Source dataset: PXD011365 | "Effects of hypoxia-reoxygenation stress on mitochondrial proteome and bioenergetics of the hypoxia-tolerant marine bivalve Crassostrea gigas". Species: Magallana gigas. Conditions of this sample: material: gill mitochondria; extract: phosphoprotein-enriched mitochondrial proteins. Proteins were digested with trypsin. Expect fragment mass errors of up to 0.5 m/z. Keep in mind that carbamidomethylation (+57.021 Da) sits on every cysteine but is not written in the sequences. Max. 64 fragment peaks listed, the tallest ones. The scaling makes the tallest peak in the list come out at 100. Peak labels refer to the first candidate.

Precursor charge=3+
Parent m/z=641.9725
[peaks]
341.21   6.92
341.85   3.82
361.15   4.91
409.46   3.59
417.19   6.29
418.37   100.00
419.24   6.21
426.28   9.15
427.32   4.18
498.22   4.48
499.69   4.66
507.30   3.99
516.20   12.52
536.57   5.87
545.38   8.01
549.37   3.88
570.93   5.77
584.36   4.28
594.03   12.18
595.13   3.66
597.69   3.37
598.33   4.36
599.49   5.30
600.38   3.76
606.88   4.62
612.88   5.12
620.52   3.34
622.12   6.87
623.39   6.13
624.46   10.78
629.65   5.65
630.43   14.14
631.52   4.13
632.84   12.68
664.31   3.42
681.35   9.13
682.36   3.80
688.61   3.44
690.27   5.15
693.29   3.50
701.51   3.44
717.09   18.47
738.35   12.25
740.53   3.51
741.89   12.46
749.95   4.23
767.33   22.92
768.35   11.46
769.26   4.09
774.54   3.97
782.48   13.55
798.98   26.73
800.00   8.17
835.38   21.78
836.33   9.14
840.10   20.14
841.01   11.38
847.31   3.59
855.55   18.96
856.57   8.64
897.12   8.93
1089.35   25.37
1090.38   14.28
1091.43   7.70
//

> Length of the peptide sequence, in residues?
The peptide has 19 residues.

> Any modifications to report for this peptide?
No reportable modification.

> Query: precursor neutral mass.
The value is 1922.896 Da, the product of (m/z − 1.00728) and 3.

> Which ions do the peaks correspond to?
426.28 -> y4 | 584.36 -> y6 +SA | 681.35 -> y7 +P | 738.35 -> y8 +G | 835.38 -> y9 +P | 418.37 -> y9++ | 717.09 -> y15++ | 782.48 -> y16++ +M | 840.10 -> y17++ +D | 897.12 -> y18++ +N | 361.15 -> b3 +MND | 1089.35 -> b10 | 545.38 -> b10++ | 594.03 -> b11++ +P | 749.95 -> b15++ | 682.36 -> y7 13C | 836.33 -> y9 13C | 1090.38 -> b10 13C

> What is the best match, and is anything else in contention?
* MNDMGDKPSLPGPSAPGPR	firm

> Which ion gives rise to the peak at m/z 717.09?
m/z 717.09 is identified as y15++, representing the last 15 residues (GDKPSLPGPSAPGPR), charge 2+.

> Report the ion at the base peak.
That peak, m/z 418.37, is y9++: the last 9 residues (PGPSAPGPR), charge 2+.